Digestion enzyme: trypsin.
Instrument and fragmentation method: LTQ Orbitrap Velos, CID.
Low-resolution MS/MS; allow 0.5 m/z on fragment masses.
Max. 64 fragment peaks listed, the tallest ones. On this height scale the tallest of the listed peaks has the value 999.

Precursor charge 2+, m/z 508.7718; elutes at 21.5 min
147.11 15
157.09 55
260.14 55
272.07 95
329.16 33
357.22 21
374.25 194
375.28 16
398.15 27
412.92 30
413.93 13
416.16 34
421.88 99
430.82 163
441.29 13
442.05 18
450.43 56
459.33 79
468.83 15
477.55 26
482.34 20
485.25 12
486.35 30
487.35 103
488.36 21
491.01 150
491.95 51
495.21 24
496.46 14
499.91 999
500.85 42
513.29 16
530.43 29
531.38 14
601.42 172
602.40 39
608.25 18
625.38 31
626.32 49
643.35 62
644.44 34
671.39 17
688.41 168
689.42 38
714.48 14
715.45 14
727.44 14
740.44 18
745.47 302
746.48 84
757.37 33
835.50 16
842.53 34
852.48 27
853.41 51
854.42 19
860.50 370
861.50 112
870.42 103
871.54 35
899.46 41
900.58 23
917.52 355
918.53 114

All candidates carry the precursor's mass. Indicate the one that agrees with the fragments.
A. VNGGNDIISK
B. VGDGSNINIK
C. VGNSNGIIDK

Option B. Matched fragment ions of the b and y series: 7 for A, 19 for B and 10 for C.

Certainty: secure, 99%
Labelled peaks: y1 147.11, b2 157.09, y2 260.14, b3 272.07, b4 329.16, y3-NH3 357.22, y3 374.25, y3 isotope 375.28, b5-H2O 398.15, b5 416.16, y8-H2O(2+) 421.88, y8(2+) 430.82, y9(2+) 459.33, y4 487.35, y4 isotope 488.36, p-H2O(2+) 499.91, y5 601.42, y5 isotope 602.40, b7-H2O 625.38, b7-NH3 626.32, b7 643.35, b7 isotope 644.44, y6 688.41, y6 isotope 689.42, y7 745.47, y7 isotope 746.48, b8 757.37, b9-H2O 852.48, b9-NH3 853.41, b9-NH3 isotope 854.42, y8 860.50, y8 isotope 861.50, b9 870.42, b9 isotope 871.54, y9-H2O 899.46, y9-H2O isotope 900.58, y9 917.52, y9 isotope 918.53